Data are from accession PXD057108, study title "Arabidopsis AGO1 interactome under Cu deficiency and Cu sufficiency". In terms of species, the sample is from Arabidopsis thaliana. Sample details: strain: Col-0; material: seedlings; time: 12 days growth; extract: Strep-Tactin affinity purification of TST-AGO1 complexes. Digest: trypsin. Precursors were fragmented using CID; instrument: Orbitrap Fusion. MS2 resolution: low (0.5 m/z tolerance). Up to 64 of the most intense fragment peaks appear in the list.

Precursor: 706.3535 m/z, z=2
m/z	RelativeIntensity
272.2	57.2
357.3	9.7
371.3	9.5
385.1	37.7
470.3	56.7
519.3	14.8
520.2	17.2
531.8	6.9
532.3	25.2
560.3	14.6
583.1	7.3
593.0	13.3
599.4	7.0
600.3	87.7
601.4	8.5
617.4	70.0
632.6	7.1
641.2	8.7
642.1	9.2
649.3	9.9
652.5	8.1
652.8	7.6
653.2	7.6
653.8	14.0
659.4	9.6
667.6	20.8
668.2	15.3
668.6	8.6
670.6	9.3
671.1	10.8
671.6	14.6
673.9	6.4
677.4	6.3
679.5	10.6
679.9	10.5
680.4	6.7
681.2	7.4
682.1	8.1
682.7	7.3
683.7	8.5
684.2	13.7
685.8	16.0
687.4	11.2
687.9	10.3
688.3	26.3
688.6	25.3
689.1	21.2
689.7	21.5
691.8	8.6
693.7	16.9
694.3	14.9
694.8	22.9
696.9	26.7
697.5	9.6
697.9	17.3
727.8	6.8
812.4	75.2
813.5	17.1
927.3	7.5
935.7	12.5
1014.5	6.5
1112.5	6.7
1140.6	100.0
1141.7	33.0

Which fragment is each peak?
[(272.2, "y2 +PR"), (649.3, "y5 +FTE"), (812.4, "y6 +Y"), (927.3, "y7 +D"), (1014.5, "y8 +S"), (600.3, "b5"), (1140.6, "b9"), (1112.5, "a9"), (697.5, "precursor-H2O^2"), (601.4, "b5+i"), (813.5, "y6+i"), (1141.7, "b9+i")]

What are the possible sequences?
1. LRQSDYFTEPR (prob. 0.99)

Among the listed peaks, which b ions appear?
b5 and b9.